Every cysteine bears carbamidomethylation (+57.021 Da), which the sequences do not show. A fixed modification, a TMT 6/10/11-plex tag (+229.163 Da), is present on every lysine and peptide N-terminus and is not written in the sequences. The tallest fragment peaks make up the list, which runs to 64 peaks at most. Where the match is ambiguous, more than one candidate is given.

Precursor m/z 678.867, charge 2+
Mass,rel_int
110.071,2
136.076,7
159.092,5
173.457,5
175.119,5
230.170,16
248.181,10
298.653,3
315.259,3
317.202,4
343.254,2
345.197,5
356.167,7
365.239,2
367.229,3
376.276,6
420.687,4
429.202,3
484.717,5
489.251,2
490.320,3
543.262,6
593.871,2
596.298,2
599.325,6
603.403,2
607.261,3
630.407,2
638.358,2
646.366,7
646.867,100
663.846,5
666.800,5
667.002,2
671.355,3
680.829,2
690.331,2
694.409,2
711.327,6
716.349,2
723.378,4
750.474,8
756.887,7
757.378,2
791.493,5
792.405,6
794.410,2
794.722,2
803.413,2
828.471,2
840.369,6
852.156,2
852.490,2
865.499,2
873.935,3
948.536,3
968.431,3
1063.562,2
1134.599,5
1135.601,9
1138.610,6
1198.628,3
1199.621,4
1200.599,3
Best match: DM(ox)DFLNK
Assignment confidence: 90%
PTMs: oxidation on M2 | Molecular formula: C54[13C]8H99N11[15N]2O18S | Calculated mass: 1355.7161 Da | Share of listed intensity explained: 46% | Bonds covered: 6 of 6 | Observed mass: 1355.719 Da | Stretches of unproven order: none
Assignments:
230.17,intact tag
317.20,a1
345.20,b1
367.23,y4-NH3++
376.28,y1
490.32,y2
543.26,b3-CH4SO
603.40,y3
607.26,b3
646.87,p-CH4SO++
690.33,b4-CH4SO
750.47,y4
803.41,b5-CH4SO
865.50,y5
948.54,y6-CH4SO

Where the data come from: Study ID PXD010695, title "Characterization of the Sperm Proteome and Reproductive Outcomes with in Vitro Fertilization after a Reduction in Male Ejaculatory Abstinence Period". The sample was taken from Homo sapiens. Sample details: material: sperm from semen; clinical group: normal. The enzyme used for digestion was trypsin. Peptides were fragmented with HCD and the spectra were recorded on Orbitrap Fusion.